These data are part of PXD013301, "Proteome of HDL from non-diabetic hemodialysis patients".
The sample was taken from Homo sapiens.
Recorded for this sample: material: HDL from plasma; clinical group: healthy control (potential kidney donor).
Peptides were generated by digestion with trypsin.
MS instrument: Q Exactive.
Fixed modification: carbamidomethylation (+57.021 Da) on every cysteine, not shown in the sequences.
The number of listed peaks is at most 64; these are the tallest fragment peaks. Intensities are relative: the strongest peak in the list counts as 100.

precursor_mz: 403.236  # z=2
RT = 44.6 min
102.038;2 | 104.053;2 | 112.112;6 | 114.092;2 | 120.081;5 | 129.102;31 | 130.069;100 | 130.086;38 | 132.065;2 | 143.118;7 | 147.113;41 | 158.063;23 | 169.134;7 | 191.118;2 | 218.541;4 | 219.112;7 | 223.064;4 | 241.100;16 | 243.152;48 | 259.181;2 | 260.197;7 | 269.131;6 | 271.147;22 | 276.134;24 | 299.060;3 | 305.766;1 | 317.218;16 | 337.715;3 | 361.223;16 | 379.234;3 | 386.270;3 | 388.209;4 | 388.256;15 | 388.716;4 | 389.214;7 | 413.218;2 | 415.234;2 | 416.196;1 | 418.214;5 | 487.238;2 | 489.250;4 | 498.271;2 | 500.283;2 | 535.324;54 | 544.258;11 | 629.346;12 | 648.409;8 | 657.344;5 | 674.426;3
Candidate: [+26.0157]-MIFAGIK (highly likely)
Modified residues: an acetaldehyde adduct on the N-terminus
Monoisotopic mass: 804.4568 Da
Explained intensity: 76%
Bonds covered: 6 of 6
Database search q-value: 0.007
Residues whose order the peaks leave open: none
What each peak is:
| m/z | ion |
|---|---|
| 147.113 | y1 |
| 260.197 | y2 |
| 317.218 | y3 |
| 388.256 | y4 |
| 535.324 | y5 |
| 648.409 | y6 |
| 158.063 | b1 |
| 271.147 | b2 |
| 418.214 | b3 |
| 489.250 | b4 |
| 129.102 | y1-H2O |
| 130.086 | y1-NH3 |
| 130.069 | a1 |
| 243.152 | a2 |
| 191.118 | int FA-CO |
| 219.112 | int FA |
| 276.134 | int FAG |
| 104.053 | imm M |
| 120.081 | imm F |